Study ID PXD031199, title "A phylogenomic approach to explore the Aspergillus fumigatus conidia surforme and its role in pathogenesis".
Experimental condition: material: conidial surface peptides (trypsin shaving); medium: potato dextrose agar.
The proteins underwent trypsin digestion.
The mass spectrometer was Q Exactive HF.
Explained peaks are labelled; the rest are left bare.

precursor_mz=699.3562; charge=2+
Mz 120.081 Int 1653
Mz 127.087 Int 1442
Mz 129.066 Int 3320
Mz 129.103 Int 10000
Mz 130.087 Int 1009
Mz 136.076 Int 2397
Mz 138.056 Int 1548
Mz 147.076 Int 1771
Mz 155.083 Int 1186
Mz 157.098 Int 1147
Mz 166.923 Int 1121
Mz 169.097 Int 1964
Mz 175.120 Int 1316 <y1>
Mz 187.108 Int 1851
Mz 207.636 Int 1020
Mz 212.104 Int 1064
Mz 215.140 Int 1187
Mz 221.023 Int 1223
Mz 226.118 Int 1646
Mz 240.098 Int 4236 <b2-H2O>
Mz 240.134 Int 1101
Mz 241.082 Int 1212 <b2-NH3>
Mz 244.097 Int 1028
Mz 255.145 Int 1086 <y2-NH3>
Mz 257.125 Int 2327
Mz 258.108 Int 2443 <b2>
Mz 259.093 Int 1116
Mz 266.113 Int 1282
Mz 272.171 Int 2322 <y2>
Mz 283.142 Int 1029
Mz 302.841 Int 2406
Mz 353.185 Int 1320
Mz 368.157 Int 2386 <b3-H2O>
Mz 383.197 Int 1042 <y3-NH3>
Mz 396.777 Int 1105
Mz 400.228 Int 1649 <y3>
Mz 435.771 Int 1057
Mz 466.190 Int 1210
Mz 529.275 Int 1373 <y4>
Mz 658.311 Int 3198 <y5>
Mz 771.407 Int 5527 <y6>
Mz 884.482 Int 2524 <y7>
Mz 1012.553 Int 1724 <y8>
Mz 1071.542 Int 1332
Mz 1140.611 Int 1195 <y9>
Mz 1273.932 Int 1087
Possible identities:
1. EQQQLLEEQPR (99%)
Modified residues: none; Mass error: +2.3 ppm; Bond coverage: 9 of 10; Measured neutral mass: 1396.698 Da; Cleavage: one end was not made by the enzyme